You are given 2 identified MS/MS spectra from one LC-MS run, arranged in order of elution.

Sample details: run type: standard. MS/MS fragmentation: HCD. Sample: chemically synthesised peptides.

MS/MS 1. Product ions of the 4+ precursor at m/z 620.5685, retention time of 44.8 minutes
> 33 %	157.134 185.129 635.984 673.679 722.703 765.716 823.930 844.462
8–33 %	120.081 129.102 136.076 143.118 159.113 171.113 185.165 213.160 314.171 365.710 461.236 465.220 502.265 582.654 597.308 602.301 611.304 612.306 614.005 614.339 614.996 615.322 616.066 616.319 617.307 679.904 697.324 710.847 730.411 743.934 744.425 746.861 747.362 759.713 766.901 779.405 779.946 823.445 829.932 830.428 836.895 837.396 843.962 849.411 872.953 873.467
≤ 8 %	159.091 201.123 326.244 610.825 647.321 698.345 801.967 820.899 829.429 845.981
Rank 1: ALEFLADKVVC(cam)TESWPLAHHR
Conf.: confident, 99%
Lower-ranked matches: none
Elemental formula: C112H171N31O31S; Precursor error: -1.2 ppm
Ion assignments: 120.081 [imm F] | 157.134 [a2] | 159.091 [imm W] | 185.129 [b2] | 314.171 [b3] | 365.710 [y6 2+] | 461.236 [b4] | 465.220 [y11 3+] | 502.265 [y8 2+] | 612.306 [y15 3+] | 616.066 [precursor-H2O 4+] | 616.319 [precursor-NH3 4+] | 617.307 [y10 2+] | 635.984 [y16 3+] | 673.679 [y17 3+] | 697.324 [y11 2+] | 722.703 [y18 3+] | 730.411 [y6] | 746.861 [y12 2+] | 765.716 [y19 3+]

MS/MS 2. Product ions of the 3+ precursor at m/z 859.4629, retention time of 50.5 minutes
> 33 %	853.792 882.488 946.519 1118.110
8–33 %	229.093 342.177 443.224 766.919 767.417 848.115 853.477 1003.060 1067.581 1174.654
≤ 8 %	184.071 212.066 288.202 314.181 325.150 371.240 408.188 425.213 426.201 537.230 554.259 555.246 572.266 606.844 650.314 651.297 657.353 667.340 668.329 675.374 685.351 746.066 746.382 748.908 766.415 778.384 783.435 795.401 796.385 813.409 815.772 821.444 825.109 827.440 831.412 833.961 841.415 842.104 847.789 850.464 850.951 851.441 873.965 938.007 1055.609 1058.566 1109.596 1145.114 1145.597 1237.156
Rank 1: NNLTELQPGLFHHLRFLEELR
Conf.: confident, 99%
Lower-ranked matches: none
Elemental formula: C117H182N34O32; Precursor error: +0.4 ppm
Ion assignments: 212.066 [b2-NH3] | 229.093 [b2] | 288.202 [y2] | 314.181 [a3] | 325.150 [b3-NH3] | 342.177 [b3] | 425.213 [b4-H2O] | 426.201 [b4-NH3] | 443.224 [b4] | 554.259 [b5-H2O] | 555.246 [b5-NH3] | 572.266 [b5] | 606.844 [y9 2+] | 657.353 [a6] | 667.340 [b6-H2O] | 668.329 [b6-NH3] | 675.374 [y10 2+] | 685.351 [b6] | 748.908 [y11 2+] | 783.435 [y19 3+] | 795.401 [b7-H2O] | 796.385 [b7-NH3] | 813.409 [b7] | 821.444 [y20 3+] | 833.961 [y13 2+] | 853.792 [precursor-NH3 3+] | 882.488 [y14 2+] | 938.007 [y15-NH3 2+] | 946.519 [y15 2+] | 1003.060 [y16 2+] | 1058.566 [y17-H2O 2+] | 1067.581 [y17 2+] | 1109.596 [y18-NH3 2+] | 1118.110 [y18 2+] | 1174.654 [y19 2+]